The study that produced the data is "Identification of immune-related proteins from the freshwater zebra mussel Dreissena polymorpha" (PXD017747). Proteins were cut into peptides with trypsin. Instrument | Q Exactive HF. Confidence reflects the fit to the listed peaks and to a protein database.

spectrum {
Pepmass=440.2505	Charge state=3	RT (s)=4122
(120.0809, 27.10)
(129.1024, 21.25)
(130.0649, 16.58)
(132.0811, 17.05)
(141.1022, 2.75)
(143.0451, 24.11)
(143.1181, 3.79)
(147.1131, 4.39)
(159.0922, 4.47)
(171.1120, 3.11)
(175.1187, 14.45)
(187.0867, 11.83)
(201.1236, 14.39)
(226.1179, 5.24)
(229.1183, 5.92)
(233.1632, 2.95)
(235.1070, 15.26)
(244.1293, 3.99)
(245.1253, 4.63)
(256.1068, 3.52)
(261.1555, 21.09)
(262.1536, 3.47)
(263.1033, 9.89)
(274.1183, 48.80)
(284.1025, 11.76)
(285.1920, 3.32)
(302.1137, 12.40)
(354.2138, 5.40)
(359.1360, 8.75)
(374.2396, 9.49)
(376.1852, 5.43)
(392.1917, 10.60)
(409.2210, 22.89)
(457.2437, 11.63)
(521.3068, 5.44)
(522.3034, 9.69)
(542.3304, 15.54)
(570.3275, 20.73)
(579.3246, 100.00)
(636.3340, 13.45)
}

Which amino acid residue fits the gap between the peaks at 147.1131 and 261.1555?
The residue mass of asparagine (N) is 114.0429, which matches the gap of 114.0424.

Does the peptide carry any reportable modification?
The answer is no.

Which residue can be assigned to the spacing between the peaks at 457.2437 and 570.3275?
The two peaks differ by 113.0838; this matches leucine or isoleucine (L/I), residue mass 113.0841.

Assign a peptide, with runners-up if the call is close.
KGVDGIIDFINK (0.99)

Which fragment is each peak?
immonium F: 120.0809
y1-H2O: 129.1024
y1: 147.1131
y2-NH3: 244.1293
y2: 261.1555
b3: 285.1920
y3: 374.2396
int IDF: 376.1852
b5: 457.2437
y4: 521.3068
a6: 542.3304
b6: 570.3275
y5: 636.3340
Apparently also in the isolation window: DWGIFSR, charge 2, m/z 440.72; its peaks: y1 175.1187, b2 302.1137, b3 359.1360, y3 409.2210, y4 522.3034, y5 579.3246